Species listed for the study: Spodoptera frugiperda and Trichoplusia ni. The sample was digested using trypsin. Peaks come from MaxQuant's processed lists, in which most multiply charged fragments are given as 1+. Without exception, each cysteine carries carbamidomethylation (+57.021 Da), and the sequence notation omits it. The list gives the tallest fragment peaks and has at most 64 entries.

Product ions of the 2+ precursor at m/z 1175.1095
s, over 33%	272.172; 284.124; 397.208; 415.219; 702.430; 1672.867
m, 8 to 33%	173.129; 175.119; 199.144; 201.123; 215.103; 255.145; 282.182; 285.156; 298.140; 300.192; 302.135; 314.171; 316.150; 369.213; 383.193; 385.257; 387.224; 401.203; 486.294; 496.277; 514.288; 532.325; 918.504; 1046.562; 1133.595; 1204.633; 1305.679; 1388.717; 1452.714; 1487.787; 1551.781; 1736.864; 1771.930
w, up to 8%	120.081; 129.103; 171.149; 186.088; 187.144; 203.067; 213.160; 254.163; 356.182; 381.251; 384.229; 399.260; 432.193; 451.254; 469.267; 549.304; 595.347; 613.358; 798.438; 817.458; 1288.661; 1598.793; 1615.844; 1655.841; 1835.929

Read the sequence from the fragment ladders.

Charge 2+ and m/z 1175.1095 put the neutral mass of the precursor at 2348.204 Da.

Reading the y ions from the C-terminus, with water plus a proton (19.018) as the start:
y1 175.119: +156.101 = R
y2 272.172: +97.053 = P
y3 385.257: +113.085 = L/I
y4 532.325: +147.068 = F
y6 702.430: +170.105 = a gap (could be A + V, or G + L/I, in either order)
y7 817.458: +115.028 = D
y8 918.504: +101.046 = T
y9 1046.562: +128.058 = Q
y10 1133.595: +87.033 = S
y11 1204.633: +71.038 = A
y12 1305.679: +101.046 = T
y13 1452.714: +147.035 = M(+15.99)
y14 1551.781: +99.067 = V
y16 1736.864: +185.083 = a gap (could be A + N, or G + Q, in either order)
y17 1835.929: +99.065 = V
Beyond the last y ion, up to the whole peptide (MH+): 513.28 = a gap, left open

b ladder, starting at 1.007 for a proton, read from the N-terminus:
b2 215.103: +214.096 = a gap (could be D + V, in either order)
b3 302.135: +87.032 = S
b4 415.219: +113.084 = L/I
b5 514.288: +99.069 = V
b6 613.358: +99.070 = V
b8 798.438: +185.080 = a gap (could be A + N, or G + Q, in either order)

The steps fix [214.096]SLVV[185.080]VM[+15.9949]TASQTD[170.105]FLPR, where a mass stands for residues that they leave open. Mass does not tell L from I, so L stands for either.

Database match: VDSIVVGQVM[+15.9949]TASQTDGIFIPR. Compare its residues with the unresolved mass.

214.096: VD, 214.095 by calculation
185.080: GQ, 185.080 by calculation
170.105: GI, 170.106 by calculation
Whole peptide: calculated 2348.205 Da, measured 2348.204.

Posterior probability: 0.99
Peak annotations: y1 = 175.119, y2 = 272.172, y3 = 385.257, y4 = 532.325, y6 = 702.430, y7 = 817.458, y8 = 918.504, y9 = 1046.562, y10 = 1133.595, y11 = 1204.633, y12 = 1305.679, y13 = 1452.714, y14 = 1551.781, y16 = 1736.864, y17 = 1835.929, b2 = 215.103, b3 = 302.135, b4 = 415.219, b5 = 514.288, b6 = 613.358, b8 = 798.438, y2-H2O = 254.163, y2-NH3 = 255.145, y12-NH3 = 1288.661, y13-CH4SO = 1388.717, y14-CH4SO = 1487.787, y15-CH4SO = 1615.844, y16-CH4SO = 1672.867, y17-CH4SO = 1771.930, b3-H2O = 284.124, b4-H2O = 397.208, b5-H2O = 496.277, b6-H2O = 595.347, a4 = 387.224, a5 = 486.294, int VV-CO = 171.149, int SI-CO = 173.129, int GQ = 186.088, int VV = 199.144, int SI = 201.123, int DS = 203.067, int IV = 213.160, int SIV-H2O = 282.182, int VGQ = 285.156, int DSI-H2O = 298.140, int SIV = 300.192, int DSI = 316.150, int SIVV = 399.260, int GQVM[+15.9949] = 432.193, immonium F = 120.081